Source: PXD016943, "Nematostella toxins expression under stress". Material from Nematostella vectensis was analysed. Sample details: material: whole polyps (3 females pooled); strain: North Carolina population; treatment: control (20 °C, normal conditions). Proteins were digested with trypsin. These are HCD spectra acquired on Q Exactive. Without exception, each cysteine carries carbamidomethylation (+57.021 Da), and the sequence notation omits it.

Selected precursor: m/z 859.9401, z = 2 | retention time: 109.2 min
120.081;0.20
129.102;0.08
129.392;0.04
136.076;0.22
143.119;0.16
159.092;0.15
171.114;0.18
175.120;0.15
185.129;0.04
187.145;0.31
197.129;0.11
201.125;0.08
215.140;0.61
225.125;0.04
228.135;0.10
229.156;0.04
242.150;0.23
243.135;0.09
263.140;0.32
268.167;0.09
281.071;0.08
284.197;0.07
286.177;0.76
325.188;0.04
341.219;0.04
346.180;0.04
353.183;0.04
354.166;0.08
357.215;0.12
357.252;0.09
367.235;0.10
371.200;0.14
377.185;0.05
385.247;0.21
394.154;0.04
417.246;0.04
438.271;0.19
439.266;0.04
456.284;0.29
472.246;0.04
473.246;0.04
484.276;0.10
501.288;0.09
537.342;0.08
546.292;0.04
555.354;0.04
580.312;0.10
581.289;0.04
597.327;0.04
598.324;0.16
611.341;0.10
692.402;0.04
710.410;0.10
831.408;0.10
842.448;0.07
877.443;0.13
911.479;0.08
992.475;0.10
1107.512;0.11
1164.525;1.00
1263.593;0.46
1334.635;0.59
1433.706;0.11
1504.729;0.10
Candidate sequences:
#1 TLAVAVGDDSMLELER (0.99)
Calculated monoisotopic mass: 1717.8557 Da
Mass error: +5.8 ppm
Matched intensity: 70%
Backbone bonds with an ion: 11 of 15
Protein match: VWFA domain-containing protein (NEMVEDRAFT_v1g242423, A7S2L7)
Neutral mass: 1717.866 Da
Fragment assignments: int. AV-CO 143.119, int. AV 171.114, y1 175.120, int. LA 185.129, a2 187.145, b2-H2O 197.129, b2 215.140, int. LE-H2O 225.125, int. AVG 228.135, int. AVA 242.150, int. LE 243.135, b3-H2O 268.167, int. LAV 284.197, b3 286.177, int. AVAV 341.219, a4 357.252, b4-H2O 367.235, b4 385.247, y3 417.246, b5-H2O 438.271, b5 456.284, b6-H2O 537.342, y4 546.292, b6 555.354, y7 877.443, y8 992.475, y9 1107.512, y10 1164.525, y11 1263.593, y12 1334.635, y13 1433.706, y14 1504.729